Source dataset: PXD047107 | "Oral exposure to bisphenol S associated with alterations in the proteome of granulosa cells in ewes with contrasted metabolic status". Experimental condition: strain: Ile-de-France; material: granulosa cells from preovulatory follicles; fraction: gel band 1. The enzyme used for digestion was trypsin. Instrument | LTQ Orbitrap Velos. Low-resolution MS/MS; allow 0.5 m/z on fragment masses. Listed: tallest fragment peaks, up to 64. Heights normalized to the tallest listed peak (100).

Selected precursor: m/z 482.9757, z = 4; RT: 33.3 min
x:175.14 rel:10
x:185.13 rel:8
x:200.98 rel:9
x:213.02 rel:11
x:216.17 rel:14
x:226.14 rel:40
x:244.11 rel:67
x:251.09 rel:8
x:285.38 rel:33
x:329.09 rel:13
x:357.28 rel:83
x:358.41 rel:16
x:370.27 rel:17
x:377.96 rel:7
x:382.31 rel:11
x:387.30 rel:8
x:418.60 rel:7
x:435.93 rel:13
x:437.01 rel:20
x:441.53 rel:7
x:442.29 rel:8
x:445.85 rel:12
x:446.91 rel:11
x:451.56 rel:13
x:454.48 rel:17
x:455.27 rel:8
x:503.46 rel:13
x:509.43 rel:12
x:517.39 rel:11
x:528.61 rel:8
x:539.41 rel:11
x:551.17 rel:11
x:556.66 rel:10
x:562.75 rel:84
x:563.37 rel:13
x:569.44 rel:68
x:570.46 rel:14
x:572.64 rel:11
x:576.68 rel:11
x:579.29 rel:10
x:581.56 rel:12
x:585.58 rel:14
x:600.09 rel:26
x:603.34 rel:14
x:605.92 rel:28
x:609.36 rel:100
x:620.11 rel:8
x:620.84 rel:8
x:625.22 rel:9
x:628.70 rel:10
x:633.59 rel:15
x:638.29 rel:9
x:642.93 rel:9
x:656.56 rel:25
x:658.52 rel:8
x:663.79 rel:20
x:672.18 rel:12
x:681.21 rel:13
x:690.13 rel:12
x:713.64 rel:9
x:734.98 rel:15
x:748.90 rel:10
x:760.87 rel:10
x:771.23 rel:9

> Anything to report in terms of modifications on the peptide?
Yep: carbamidomethylation on C3.

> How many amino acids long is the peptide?
The peptide is 16 residues long.

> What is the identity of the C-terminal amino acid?
Lysine, symbol K.

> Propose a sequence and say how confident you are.
NEC[Carbamidomethyl]FLNHKDDSPDLPK
Reliability: 99%

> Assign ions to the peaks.
a2 (216.17), y2-18 or b2-18 (226.14), y2 or b2 (244.11), y5^2 (285.38), y3 (357.28), y3+i (358.41), b4 (551.17), y14^3 or b14^3 (562.75), y5 (569.44), y5+i (570.46), y11^2 (633.59), y6 (656.56), y12^2 (690.13), y7 (771.23)